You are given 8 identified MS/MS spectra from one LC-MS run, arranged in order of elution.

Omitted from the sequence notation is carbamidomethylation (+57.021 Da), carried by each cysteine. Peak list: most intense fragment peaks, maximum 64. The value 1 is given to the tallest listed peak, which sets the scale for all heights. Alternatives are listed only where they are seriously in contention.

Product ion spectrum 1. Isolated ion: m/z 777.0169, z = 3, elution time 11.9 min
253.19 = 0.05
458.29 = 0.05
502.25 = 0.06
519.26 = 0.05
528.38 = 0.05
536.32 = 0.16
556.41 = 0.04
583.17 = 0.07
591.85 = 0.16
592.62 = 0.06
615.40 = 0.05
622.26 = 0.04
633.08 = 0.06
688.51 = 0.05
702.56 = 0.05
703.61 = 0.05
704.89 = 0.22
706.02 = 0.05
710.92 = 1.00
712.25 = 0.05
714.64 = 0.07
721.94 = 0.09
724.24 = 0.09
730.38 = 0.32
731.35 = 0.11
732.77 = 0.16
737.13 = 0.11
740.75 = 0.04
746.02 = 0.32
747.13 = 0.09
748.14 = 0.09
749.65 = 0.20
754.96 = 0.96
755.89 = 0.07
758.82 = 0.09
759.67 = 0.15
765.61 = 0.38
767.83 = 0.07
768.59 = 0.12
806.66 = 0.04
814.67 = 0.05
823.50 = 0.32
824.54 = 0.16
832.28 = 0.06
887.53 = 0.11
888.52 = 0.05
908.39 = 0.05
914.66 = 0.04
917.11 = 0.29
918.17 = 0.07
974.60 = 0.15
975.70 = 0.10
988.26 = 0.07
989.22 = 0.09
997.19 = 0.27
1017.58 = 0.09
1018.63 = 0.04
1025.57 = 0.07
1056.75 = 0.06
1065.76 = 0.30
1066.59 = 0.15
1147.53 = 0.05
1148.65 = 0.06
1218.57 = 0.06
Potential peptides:
#1 AQHCGYDTVDAHSGQSIAQQR, probability 0.99
PTMs: only the fixed ones
Chemical formula: C94H145N33O35S
Calculated monoisotopic mass: 2328.0302 Da
Backbone bonds with an ion: 11 of 20
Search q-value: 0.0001
Order not shown by the fragments: A1-Q2, G5-D7, T8-D10, G14-Q15, A18-R21
Fragment assignments:
y19(3+) 710.92
y19(2+) 1065.76
y17(2+) 917.11
y18(2+) 997.19
y14(2+) 749.65
y11(2+) 591.85
b5-18 536.32
y9 974.60
y8 887.53
y9 13C 975.70
b13(2+) 721.94
b7 832.28
y4 502.25
b11 1218.57
b10 1147.53
y6 702.56
y5 615.40
b17(2+) 914.66
y10(2+) 556.41

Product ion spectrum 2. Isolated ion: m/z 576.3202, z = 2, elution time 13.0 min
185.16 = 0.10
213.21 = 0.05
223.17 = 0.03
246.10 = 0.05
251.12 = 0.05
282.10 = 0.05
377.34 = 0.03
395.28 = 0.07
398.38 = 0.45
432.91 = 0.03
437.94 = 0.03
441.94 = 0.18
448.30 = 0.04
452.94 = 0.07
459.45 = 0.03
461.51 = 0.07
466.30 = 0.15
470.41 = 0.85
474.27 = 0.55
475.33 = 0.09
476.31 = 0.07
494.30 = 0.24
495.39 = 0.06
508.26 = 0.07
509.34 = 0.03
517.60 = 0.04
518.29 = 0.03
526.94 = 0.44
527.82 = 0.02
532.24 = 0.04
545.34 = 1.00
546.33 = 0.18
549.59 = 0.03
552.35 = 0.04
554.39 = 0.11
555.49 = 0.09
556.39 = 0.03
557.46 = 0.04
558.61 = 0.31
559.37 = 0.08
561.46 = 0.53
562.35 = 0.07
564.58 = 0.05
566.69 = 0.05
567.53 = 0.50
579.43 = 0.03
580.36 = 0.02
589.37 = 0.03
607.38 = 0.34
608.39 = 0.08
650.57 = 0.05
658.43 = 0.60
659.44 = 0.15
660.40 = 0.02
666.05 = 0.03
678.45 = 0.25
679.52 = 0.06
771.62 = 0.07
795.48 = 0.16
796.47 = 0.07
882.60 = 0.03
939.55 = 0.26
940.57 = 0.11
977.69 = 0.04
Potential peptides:
#1 VLGSHIAPMAR, probability 0.99
PTMs: none
Chemical formula: C50H86N16O13S
Calculated monoisotopic mass: 1150.6281 Da
Backbone bonds with an ion: 10 of 10
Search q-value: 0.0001
Order not shown by the fragments: none
Fragment assignments:
y5 545.34
y9(2+) 470.41
y6 658.43
y4 474.27
precursor-18(2+) 567.53
y7(2+) 398.38
y10(2+) 526.94
b6 607.38
y9 939.55
b7 678.45
b5 494.30
y8(2+) 441.94
y5 13C 546.33
y7 795.48
y6 13C 659.44
a5 466.30
y9 13C 940.57
a2 185.16
y4 13C 475.33
b6 13C 608.39
y7 13C 796.47
b7 13C 679.52
b5 13C 495.39
b2 213.21
y2 246.10
b10 977.69
b6-18 589.37
a6 579.43
y3 377.34
y8 882.60

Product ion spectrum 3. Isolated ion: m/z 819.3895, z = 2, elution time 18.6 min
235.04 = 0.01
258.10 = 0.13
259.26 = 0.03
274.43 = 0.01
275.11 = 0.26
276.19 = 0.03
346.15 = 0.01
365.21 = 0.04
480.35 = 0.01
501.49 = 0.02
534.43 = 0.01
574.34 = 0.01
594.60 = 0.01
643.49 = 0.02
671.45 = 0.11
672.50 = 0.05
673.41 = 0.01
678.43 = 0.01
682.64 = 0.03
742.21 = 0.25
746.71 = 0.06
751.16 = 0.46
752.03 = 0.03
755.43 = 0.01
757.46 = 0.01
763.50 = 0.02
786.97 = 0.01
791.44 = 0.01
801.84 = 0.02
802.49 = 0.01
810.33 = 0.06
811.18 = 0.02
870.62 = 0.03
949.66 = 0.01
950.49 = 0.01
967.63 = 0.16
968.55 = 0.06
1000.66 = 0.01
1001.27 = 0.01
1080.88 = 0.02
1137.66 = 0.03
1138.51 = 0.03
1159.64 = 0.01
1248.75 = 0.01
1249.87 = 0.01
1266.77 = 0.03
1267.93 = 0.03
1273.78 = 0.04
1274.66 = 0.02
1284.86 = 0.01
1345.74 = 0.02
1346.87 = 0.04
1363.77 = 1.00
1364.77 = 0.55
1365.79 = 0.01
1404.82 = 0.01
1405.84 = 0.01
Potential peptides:
#1 HHPEGLPLYNDMSK, probability 0.99
PTMs: none
Chemical formula: C72H108N20O22S
Calculated monoisotopic mass: 1636.7668 Da
Backbone bonds with an ion: 10 of 13
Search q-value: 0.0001
Order not shown by the fragments: G5-L6, Y9-N10, M12-S13
Fragment assignments:
y12 1363.77
y12 13C 1364.77
y13(2+) 751.16
b2 275.11
y13-18(2+) 742.21
y8 967.63
b6 671.45
b13(2+) 746.71
y8 13C 968.55
b6 13C 672.50
b11 1273.78
y12-17 1346.87
y3 365.21
y10 1137.66
y12(2+) 682.64
y11 1266.77
y7 870.62
y10 13C 1138.51
b4 501.49
b11 13C 1274.66
y6 757.46
y4 480.35

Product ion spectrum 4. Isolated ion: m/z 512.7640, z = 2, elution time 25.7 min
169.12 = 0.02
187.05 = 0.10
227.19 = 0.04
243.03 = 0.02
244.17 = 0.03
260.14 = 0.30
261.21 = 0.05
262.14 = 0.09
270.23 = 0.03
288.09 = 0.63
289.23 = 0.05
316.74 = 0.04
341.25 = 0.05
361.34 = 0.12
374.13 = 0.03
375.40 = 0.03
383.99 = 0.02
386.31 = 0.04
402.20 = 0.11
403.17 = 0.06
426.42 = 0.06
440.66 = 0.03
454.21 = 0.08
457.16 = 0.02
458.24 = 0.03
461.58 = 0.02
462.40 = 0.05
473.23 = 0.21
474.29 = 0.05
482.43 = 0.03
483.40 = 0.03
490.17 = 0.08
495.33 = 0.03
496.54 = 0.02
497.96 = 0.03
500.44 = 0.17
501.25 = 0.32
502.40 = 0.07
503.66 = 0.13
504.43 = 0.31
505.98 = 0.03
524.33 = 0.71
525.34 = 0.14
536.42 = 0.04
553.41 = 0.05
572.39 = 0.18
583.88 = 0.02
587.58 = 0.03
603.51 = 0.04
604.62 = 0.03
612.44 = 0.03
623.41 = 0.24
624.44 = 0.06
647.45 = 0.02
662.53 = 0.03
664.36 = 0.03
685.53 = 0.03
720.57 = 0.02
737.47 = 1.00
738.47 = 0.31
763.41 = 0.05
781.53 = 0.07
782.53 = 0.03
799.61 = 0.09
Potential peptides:
#1 TWNVYVSR, probability 0.99
PTMs: none
Chemical formula: C47H69N13O13
Calculated monoisotopic mass: 1023.5138 Da
Backbone bonds with an ion: 5 of 7
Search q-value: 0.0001
Order not shown by the fragments: T1-W2, S7-R8
Fragment assignments:
y6 737.47
y4 524.33
b2 288.09
b4 501.25
y6 13C 738.47
a2 260.14
y5 623.41
a4 473.23
y4 13C 525.34
precursor-18(2+) 503.66
y3 361.34
b3 402.20
y2 262.14
b4 13C 502.40
y5 13C 624.44
b6 763.41
b5 664.36
a3 374.13
b2-18 270.23
y2-18 244.17

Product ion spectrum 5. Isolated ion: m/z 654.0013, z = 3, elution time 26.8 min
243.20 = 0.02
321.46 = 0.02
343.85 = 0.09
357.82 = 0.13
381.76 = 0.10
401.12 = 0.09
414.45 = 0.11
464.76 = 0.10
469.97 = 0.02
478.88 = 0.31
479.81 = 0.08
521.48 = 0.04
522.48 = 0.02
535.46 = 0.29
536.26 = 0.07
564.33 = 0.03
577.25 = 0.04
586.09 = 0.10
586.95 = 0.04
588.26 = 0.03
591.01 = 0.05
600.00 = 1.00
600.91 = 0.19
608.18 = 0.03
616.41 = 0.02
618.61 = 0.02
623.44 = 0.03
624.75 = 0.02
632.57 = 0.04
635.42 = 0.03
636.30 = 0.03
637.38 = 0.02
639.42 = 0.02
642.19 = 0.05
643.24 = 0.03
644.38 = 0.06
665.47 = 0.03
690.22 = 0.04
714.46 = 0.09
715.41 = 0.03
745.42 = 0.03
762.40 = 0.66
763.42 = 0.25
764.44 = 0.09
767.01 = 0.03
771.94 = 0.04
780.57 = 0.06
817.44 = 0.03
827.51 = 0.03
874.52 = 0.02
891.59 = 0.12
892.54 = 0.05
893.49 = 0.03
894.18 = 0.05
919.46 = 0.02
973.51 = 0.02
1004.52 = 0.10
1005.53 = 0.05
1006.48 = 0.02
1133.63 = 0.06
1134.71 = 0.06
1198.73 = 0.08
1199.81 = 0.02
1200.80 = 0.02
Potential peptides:
#1 YRTGVHIELEPTYPER, probability 0.99
PTMs: none
Chemical formula: C88H134N24O27
Calculated monoisotopic mass: 1958.9850 Da
Backbone bonds with an ion: 8 of 15
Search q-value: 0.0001
Order not shown by the fragments: Y1-H6, P14-R16
Fragment assignments:
b10(2+) 600.00
y6 762.40
b8(2+) 478.88
b9(2+) 535.46
y6 13C 763.42
b6(2+) 357.82
y7 891.59
b7(2+) 414.45
y8 1004.52
y6(2+) 381.76
b6 714.46
y3 401.12
b10 1198.73
y9 1133.63
b13(2+) 780.57
y7 13C 892.54
y8 13C 1005.53
y4 564.33
b6 13C 715.41
b7 827.51
y5 665.47
y6-17 745.42
b10 13C 1199.81
y7-17 874.52

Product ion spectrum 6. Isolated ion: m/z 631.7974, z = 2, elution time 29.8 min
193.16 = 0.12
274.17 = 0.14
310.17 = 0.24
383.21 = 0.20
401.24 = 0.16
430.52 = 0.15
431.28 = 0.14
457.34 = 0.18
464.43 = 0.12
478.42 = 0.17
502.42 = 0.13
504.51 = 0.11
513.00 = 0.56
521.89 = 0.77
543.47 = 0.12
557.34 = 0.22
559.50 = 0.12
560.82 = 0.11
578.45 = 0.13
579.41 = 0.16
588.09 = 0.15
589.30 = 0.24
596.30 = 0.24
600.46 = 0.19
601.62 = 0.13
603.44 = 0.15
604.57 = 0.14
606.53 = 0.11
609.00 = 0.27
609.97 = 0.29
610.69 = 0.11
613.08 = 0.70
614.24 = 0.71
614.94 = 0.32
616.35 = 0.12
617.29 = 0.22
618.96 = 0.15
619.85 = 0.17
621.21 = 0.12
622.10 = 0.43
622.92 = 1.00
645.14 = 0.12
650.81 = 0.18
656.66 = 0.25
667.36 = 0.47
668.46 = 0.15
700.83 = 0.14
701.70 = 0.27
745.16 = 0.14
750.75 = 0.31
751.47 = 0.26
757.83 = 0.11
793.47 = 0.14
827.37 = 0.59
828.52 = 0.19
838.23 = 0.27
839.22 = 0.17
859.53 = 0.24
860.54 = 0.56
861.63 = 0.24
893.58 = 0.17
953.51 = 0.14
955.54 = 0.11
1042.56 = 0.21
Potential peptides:
#1 GYSQCPLFYK, probability 0.99
PTMs: only the fixed ones
Chemical formula: C59H83N13O16S
Calculated monoisotopic mass: 1261.5801 Da
Backbone bonds with an ion: 7 of 9
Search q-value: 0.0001
Order not shown by the fragments: P6-L7, Y9-K10
Fragment assignments:
precursor-18(2+) 622.92
y8(2+) 521.89
y6 827.37
y5 667.36
y2 310.17
b5 596.30
y8 1042.56
y6 13C 828.52
y3 457.34
y7(2+) 478.42
y9(2+) 603.44
y5 13C 668.46
b8 953.51
a2 193.16
y7 955.54

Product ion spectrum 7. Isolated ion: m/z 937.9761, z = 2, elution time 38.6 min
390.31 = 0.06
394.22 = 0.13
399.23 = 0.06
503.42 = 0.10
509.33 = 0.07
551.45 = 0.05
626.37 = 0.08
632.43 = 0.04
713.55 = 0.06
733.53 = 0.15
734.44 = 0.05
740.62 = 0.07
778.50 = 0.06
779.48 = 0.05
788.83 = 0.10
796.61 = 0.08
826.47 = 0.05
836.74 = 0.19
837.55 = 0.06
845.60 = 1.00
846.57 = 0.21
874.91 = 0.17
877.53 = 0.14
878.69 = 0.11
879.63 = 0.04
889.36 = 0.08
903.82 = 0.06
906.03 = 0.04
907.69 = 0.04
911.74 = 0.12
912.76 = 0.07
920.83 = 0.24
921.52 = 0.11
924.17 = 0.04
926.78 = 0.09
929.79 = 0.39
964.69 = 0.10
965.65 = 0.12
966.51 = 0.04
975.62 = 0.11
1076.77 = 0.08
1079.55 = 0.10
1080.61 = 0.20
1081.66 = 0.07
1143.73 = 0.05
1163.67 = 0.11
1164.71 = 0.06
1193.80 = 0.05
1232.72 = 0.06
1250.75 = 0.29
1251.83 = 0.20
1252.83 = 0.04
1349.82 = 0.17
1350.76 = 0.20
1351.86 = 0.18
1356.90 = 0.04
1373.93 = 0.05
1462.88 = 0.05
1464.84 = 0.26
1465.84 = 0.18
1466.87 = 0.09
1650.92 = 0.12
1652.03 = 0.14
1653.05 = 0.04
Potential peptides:
#1 VSPIQGTIDSPNDGFVTK, probability 0.90
PTMs: none
Chemical formula: C82H131N21O29
Calculated monoisotopic mass: 1873.9422 Da
Backbone bonds with an ion: 5 of 17
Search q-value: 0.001
Order not shown by the fragments: V1-Q5, G6-I8, P11-D13, G14-K18
Fragment assignments:
y13 1350.76
y13 13C 1351.86
y8 877.53
b9 911.74
y10 1079.55
y9 964.69
b9 13C 912.76
b8-18 778.50
y5 551.45

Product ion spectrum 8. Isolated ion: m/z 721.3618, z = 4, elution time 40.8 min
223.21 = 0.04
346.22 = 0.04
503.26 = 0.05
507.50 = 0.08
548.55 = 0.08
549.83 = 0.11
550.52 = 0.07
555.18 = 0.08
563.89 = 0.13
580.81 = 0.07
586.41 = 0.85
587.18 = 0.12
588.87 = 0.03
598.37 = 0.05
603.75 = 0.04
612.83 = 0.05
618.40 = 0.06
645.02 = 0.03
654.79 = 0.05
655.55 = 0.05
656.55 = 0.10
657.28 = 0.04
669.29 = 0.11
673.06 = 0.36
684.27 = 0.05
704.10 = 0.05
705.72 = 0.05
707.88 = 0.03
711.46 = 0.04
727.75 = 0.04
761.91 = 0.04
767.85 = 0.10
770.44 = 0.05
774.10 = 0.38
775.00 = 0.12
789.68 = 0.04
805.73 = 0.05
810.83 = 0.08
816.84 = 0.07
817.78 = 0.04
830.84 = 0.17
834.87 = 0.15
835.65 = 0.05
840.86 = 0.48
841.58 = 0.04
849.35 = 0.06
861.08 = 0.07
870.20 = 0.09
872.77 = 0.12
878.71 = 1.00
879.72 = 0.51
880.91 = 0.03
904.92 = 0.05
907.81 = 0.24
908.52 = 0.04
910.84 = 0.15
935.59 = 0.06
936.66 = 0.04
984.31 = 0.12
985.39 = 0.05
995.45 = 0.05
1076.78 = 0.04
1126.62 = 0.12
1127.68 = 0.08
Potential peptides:
#1 YSIAEQHSPLPLTTGVDRDALDEAQR, probability 0.99
PTMs: none
Chemical formula: C123H196N36O44
Calculated monoisotopic mass: 2881.4206 Da
Backbone bonds with an ion: 10 of 25
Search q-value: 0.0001
Order not shown by the fragments: Y1-I3, A4-S8, G15-A20, E23-R26
Fragment assignments:
y16(3+) 586.41
y23(3+) 840.86
y14(2+) 774.10
y12(2+) 673.06
y15(2+) 830.84
b10(2+) 563.89
b10 1126.62
y18(2+) 984.31
b12(2+) 669.29
y18(3+) 656.55
y16-18(2+) 870.20
b10 13C 1127.68
y5 618.40
y17(2+) 935.59
y4 503.26
b9-18 995.45
b20(2+) 1076.78
b3-18 346.22

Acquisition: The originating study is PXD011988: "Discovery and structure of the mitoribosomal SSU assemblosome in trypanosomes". The specimen is from Trypanosoma brucei brucei TREU927. Sample conditions: strain: TREU927; material: affinity-purified mitoribosomal small subunit assembly intermediate. Enzyme: trypsin. For these measurements the instrument was LTQ Orbitrap Elite. MS2 resolution: low (0.5 m/z tolerance).